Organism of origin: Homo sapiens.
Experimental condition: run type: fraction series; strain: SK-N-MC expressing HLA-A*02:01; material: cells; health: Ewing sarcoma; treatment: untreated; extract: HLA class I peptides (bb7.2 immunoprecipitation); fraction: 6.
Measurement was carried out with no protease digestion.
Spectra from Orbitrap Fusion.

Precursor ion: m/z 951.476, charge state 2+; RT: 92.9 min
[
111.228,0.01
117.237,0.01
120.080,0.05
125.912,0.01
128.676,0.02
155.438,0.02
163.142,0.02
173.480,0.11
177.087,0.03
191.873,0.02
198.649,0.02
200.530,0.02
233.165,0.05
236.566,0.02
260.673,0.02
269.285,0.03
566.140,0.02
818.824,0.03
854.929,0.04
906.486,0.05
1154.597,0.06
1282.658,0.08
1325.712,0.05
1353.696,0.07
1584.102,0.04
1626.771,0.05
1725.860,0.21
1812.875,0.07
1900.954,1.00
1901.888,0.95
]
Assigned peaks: b15 (1725.860) | b10 (1282.658) | b16 (1812.875) | b11 (1353.696) | b9 (1154.597) | imm F (120.080) | a2 (233.165) | b7 (906.486) | y2 (177.087)
Proposed sequence: FIDNIFRFTQAGSEVSA, 0.90
Elemental formula: C86H128N22O27
Calculated mass: 1900.9319 Da
Share of listed intensity explained: 21%
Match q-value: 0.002
From protein: ATP synthase F(1) complex subunit beta, mitochondrial (ATP5F1B, P06576)
Position in protein: 304-320
Neutral mass: 1900.937 Da
Order not fixed by the main ion series: F1-R7, F8-T9, G12-V15